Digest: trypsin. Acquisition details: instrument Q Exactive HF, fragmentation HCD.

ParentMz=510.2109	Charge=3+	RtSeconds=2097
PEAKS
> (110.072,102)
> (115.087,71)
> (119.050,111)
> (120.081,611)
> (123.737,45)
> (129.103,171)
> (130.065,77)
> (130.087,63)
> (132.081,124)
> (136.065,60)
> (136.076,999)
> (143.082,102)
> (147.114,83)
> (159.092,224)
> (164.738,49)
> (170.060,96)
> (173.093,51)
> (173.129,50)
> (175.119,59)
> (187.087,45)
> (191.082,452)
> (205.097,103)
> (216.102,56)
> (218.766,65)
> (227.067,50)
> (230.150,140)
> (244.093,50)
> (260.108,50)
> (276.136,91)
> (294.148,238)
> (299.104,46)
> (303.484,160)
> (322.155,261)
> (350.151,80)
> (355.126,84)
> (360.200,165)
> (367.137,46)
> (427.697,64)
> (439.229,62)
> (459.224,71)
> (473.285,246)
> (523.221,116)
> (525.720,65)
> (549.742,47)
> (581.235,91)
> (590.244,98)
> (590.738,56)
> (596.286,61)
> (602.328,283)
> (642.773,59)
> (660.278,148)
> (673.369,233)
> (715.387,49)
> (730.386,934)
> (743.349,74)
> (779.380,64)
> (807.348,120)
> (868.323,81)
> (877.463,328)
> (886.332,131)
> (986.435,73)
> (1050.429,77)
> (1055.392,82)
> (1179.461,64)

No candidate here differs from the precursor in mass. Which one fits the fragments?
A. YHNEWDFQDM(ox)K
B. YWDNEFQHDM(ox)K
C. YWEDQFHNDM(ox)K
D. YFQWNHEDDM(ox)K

(C)

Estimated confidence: 99%
Peak annotations: 147.114: y1 | 294.148: y2 | 523.221: y4 | 660.278: y5 | 807.348: y6 | 1050.429: y8 | 525.720: y8^2+ | 1179.461: y9 | 590.244: y9^2+ | 350.151: b2 | 129.103: y1-H2O | 130.087: y1-NH3 | 230.150: y2-CH4SO | 276.136: y2-H2O | 459.224: y4-CH4SO | 743.349: y6-CH4SO | 986.435: y8-CH4SO | 581.235: y9-H2O^2+ | 322.155: a2 | 367.137: internal HND | 110.072: Imm-H | 120.081: Imm-F | 136.076: Imm-Y | 159.092: Imm-W
Further peaks fit a co-eluting peptide: AAFGAEIGQR (2+), giving 143.082: b2 | 175.119: y1 | 360.200: y3 | 473.285: y4 | 602.328: y5 | 673.369: y6 | 730.386: y7